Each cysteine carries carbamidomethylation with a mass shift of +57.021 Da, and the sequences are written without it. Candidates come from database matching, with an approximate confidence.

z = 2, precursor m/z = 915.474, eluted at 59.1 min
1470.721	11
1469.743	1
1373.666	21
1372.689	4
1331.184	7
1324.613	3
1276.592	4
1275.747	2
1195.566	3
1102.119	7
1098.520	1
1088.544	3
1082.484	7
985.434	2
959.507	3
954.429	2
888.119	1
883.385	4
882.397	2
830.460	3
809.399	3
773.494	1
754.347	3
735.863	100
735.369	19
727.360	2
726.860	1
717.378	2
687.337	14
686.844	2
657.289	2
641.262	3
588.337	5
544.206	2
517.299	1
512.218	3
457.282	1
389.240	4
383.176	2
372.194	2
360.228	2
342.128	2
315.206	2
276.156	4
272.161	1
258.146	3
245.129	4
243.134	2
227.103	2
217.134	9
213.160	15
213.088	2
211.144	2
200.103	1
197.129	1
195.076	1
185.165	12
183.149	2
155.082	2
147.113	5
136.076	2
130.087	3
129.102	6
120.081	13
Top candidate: LVFPPGMEELQ(deam)AQLEK [almost certain]
Modified residues: deamidation on Q11; Intensity explained: 74%; Bonds covered: 12 of 15; Protein match: Polyunsaturated fatty acid lipoxygenase ALOX15 (ALOX15, P16050); Residues: 251-266; Species: Homo sapiens; Measured neutral mass: 1828.933 Da; Order not fixed by the main ion series: L1-V2, P5-M7
Ions assigned:
- 120.081: imm. F
- 129.102: y1-H2O
- 130.087: y1-NH3
- 147.113: y1
- 155.082: PG internal
- 185.165: a2
- 200.103: AQ internal
- 213.160: b2
- 217.134: FP-CO internal
- 243.134: EL internal
- 245.129: FP internal
- 258.146: y2-H2O
- 276.156: y2
- 360.228: b3
- 383.176: PPGM internal
- 389.240: y3
- 457.282: b4
- 512.218: PPGME internal
- 517.299: y4
- 544.206: PGMEE internal
- 588.337: y5
- 641.262: PPGMEE internal
- 657.289: PGMEEL internal
- 687.337: y12 2+
- 717.378: y6
- 726.860: y13-H2O 2+
- 727.360: y13-H2O 2+ iso1
- 735.863: y13 2+
- 809.399: y14 2+
- 830.460: y7
- 959.507: y8
- 1088.544: y9
- 1373.666: y12
- 1470.721: y13

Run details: This sample is of Homo sapiens origin. Proteins were digested with trypsin. Fragment ions were generated by HCD.